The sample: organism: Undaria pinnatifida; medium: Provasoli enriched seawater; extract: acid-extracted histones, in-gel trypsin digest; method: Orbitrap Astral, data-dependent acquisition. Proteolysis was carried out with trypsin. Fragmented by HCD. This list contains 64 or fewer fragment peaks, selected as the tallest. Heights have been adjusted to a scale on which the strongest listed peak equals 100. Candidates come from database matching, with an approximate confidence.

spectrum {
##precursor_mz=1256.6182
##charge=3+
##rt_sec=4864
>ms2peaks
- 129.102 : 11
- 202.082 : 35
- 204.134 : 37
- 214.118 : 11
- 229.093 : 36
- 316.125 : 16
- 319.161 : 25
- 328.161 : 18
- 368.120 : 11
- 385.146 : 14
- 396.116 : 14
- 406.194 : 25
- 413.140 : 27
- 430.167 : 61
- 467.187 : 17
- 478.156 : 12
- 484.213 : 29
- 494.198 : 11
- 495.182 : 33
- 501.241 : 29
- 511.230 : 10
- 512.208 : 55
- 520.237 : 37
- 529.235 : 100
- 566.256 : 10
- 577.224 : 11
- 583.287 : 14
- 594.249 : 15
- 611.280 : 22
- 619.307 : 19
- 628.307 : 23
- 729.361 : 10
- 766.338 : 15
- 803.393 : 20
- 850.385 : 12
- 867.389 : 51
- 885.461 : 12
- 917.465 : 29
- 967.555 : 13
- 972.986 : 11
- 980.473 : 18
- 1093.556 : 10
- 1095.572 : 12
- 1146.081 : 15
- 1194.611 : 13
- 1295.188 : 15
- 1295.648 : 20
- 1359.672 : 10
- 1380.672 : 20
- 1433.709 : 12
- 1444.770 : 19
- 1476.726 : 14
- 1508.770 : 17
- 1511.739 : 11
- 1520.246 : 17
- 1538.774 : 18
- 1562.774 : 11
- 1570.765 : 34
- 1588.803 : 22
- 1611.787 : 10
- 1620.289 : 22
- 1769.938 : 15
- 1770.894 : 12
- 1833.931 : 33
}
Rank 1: SNNNVVTSSFEGQITDIQPLDKGETLITM(ox)VNSN(deam)GK (99%)
PTMs: oxidation on M29 and deamidation on N33; Formula: C158H259N43O61S; Monoisotopic mass: 3766.8207 Da; Explained intensity: 76%; Protein match: Cytochrome f (petA, A0A6B7IKI2); Residues: 197-231; Precursor neutral mass: 3766.833 Da; Order not fixed by the main ion series: S1-N2, S9-F10, E11-I14, T15-Q18, P19-D21, G23-E24, G34-K35
Peak annotations: b5 at 529.235; b4 at 430.167; b5-17 at 512.208; y8 at 867.389; y5 at 520.237; y2 at 204.134; int(NN) at 229.093; b2 at 202.082; y29(2+) at 1570.765; y17 at 1833.931; a5 at 501.241; y17(2+) at 917.465; b4-17 at 413.140; y3 at 319.161; y4 at 406.194; b6 at 628.307; b6-17 at 611.280; y30(2+) at 1620.289; y15-18(2+) at 803.393; y13 at 1380.672; y14-64 at 1444.770; y6 at 619.307; y29-64(2+) at 1538.774; int(NNV) at 328.161; y9 at 980.473; y28(2+) at 1520.246; y14 at 1508.770; b3 at 316.125; y7 at 766.338; y17-64 at 1769.938; y21(2+) at 1146.081; y27(2+) at 1476.726; y11 at 1194.611; y18-17(2+) at 972.986; y1-18 at 129.102; int(NV) at 214.118; y28-17(2+) at 1511.739; y25(2+) at 1359.672; y10 at 1093.556; y30-17(2+) at 1611.787; b5-18 at 511.230; b7 at 729.361